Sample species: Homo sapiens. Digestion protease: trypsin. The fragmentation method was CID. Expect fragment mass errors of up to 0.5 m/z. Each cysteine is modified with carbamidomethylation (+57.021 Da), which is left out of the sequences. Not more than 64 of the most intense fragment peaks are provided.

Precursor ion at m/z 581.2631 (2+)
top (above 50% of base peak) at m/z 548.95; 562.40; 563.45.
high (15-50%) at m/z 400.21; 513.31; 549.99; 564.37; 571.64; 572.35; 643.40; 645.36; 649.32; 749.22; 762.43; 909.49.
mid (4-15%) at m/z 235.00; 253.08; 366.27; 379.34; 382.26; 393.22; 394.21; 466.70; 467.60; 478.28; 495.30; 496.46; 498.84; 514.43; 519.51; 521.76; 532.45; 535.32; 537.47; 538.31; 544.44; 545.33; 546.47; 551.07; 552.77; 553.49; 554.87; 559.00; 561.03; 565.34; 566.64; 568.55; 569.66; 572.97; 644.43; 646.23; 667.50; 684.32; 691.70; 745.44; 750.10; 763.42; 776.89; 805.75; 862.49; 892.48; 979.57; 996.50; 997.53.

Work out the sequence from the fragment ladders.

The precursor appears at m/z 581.2631 with charge 2+; its neutral mass is 1160.512 Da.

Beginning at water plus a proton (19.018), read the y ions from the C-terminus:
y2 253.08: +234.06 = a gap (could be A + Y, or F + S, or H + P, or M(+15.99) + S, in either order)
y3 400.21: +147.13 = F
y4 513.31: +113.10 = L/I
y6 684.32: +171.01 = a gap (could be G + N, in either order)
Between the last y ion and the whole peptide (MH+): 477.20 = an unassigned stretch

b ladder, read from the N-terminal end, beginning with a proton (1.007):
b 478.28: +477.27 = an unassigned stretch
b 535.32: +57.04 = G
b 649.32: +114.00 = N
b 762.43: +113.11 = L/I
b 909.49: +147.06 = F
b 996.50: +87.01 = S
MH+ less water exceeds the last b ion by 147.01, corresponding to F

Sequence with mass gaps: [gap 477.27]GNLFSF. L stands for leucine or isoleucine, which have the same mass.

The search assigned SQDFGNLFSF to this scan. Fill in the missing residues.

- SQDF: calculated 477.186, observed 477.27
Calculated mass 1160.514 Da; observed 1160.512 Da.

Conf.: high, 99%
Peak labels: 253.08 [y2] | 382.26 [y3-H2O] | 400.21 [y3] | 478.28 [b4] | 495.30 [y4-H2O] | 513.31 [y4] | 514.43 [y4 isotope] | 535.32 [b5] | 572.35 [parent-H2O++] | 649.32 [b6] | 684.32 [y6] | 745.44 [b7-NH3] | 762.43 [b7] | 763.42 [b7 isotope] | 892.48 [b8-NH3] | 909.49 [b8] | 979.57 [b9-NH3] | 996.50 [b9] | 997.53 [b9 isotope]